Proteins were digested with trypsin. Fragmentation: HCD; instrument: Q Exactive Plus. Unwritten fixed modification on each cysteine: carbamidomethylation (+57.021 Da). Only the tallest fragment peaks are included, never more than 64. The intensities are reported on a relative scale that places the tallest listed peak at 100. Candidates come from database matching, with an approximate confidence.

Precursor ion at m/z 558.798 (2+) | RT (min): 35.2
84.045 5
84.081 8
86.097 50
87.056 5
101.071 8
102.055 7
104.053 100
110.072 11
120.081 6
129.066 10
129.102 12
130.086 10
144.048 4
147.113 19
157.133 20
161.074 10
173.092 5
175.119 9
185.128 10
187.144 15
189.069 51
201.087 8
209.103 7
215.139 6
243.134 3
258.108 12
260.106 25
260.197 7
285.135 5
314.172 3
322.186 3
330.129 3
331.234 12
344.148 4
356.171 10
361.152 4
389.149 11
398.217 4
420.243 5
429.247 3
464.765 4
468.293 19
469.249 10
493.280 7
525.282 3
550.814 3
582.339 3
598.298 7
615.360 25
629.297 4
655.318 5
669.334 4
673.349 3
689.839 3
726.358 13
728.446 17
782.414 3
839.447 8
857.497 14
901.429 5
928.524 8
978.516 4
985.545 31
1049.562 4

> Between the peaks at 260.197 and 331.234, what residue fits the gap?
Measured gap 71.037 versus residue mass 71.037: a match to alanine (A).

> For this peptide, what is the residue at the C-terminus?
K, lysine.

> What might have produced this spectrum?
1) MGAEIFHALK - very strong, 99%

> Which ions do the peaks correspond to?
  84.045 E-H2O immonium
  84.081 K-NH3 immonium
  86.097 L/I immonium
  101.071 int GA-CO
  102.055 E immonium
  104.053 M immonium
  110.072 H immonium
  120.081 F immonium
  129.066 int GA
  129.102 y1-H2O
  130.086 y1-NH3
  147.113 y1
  157.133 int AL-CO
  161.074 a2
  173.092 int AE-CO
  185.128 int AL
  189.069 b2
  201.087 int AE
  209.103 int HA
  215.139 int EI-CO
  243.134 int EI
  258.108 int GAE
  260.106 b3
  260.197 y2
  285.135 int FH
  314.172 int AEI
  322.186 int HAL
  331.234 y3
  356.171 int FHA
  361.152 a4
  389.149 b4
  398.217 int IFH
  420.243 y7-H2O++
  429.247 y7++
  464.765 y8++
  468.293 y4
  493.280 y9++
  615.360 y5
  728.446 y6
  928.524 y8
  985.545 y9

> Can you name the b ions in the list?
b2, b3 and b4.

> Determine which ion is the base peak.
The peak at m/z 104.053 belongs to M immonium, i.e. the immonium ion of methionine.

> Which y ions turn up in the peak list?
y1, y2, y3, y4, y5, y6, y7, y8 and y9.